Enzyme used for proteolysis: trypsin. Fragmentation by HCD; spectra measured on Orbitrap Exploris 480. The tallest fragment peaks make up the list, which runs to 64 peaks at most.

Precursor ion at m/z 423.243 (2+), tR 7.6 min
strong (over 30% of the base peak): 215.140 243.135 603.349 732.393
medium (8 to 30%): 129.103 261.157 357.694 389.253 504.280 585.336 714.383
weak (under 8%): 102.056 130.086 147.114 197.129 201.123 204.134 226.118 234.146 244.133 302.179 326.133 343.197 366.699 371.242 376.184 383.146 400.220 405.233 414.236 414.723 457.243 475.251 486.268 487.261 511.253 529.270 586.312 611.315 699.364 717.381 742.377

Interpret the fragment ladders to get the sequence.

With a charge of 2+, the precursor at m/z 423.243 amounts to 844.471 Da as a neutral molecule.

y series (read from the C-terminus; start 19.018, water plus a proton):
y1 147.114: +128.096 = K
y2 204.134: +57.020 = G
y3 261.157: +57.023 = G
y4 389.253: +128.096 = K
y5 504.280: +115.027 = D
y6 603.349: +99.069 = V
y7 732.393: +129.044 = E
Delta (MH+ - last y): 113.09 = L/I

Beginning at a proton (1.007), read the b ions from the N-terminus:
b2 243.135: +242.128 = maybe E + L/I, or K + N; order not shown
b? 699.364: +456.229 = a gap (residues unknown)
Between the last b ion and the whole peptide (MH+ - H2O): 128.10 = K

Matched to LEVDKGGK, 844.465 Da calc. Note that the steps do not separate L from I.

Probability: 0.99
Assignments: imm E = 102.056; y(1)-18 = 129.103; y(1)-17 = 130.086; y(1) = 147.114; y(2) = 204.134; a(2) = 215.140; b(2) = 243.135; y(3)-17 = 244.133; y(3) = 261.157; y(6)^2+ = 302.179; int VDK = 343.197; y(7)-18^2+ = 357.694; y(7)^2+ = 366.699; y(4)-18 = 371.242; y(4) = 389.253; int VDKG = 400.220; parent-18^2+ = 414.236; y(5)-18 = 486.268; y(5) = 504.280; y(6) = 603.349; b(7) = 699.364; y(7)-18 = 714.383; y(7) = 732.393